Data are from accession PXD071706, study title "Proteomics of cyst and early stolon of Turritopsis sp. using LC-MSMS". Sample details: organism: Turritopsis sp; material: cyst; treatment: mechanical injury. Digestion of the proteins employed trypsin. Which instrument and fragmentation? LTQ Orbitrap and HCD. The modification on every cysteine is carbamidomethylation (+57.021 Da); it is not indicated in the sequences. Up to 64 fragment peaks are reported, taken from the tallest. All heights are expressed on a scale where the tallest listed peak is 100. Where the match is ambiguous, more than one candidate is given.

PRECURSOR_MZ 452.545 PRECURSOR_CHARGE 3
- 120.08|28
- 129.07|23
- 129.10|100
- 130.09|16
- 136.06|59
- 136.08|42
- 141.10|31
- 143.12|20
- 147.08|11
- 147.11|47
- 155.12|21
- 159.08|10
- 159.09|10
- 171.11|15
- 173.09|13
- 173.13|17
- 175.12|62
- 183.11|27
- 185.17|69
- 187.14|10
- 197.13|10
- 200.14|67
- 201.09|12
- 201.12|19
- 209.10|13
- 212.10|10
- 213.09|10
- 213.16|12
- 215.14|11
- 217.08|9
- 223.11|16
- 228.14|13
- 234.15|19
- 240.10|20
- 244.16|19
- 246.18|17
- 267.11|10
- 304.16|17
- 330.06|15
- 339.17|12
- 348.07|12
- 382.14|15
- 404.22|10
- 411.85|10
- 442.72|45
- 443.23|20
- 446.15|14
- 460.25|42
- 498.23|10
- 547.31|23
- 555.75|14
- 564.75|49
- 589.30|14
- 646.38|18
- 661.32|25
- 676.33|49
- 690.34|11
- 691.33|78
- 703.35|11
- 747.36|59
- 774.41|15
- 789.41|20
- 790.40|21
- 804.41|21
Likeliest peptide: NIDEHASEGVER, probability 99%
Modifications: none | Theoretical neutral mass: 1354.6113 Da | Observed mass: 1354.613 Da
Peak assignments: 175.12 = y1+, 200.14 = a2+, 228.14 = b2+, 304.16 = y2+, 382.14 = internal-DEH, 442.72 = y8++, 443.23 = y4-NH3+, 460.25 = y4+, 498.23 = y9-H2O++, 555.75 = y10-H2O++, 564.75 = y10++, 589.30 = y5+, 676.33 = y6+, 747.36 = y7+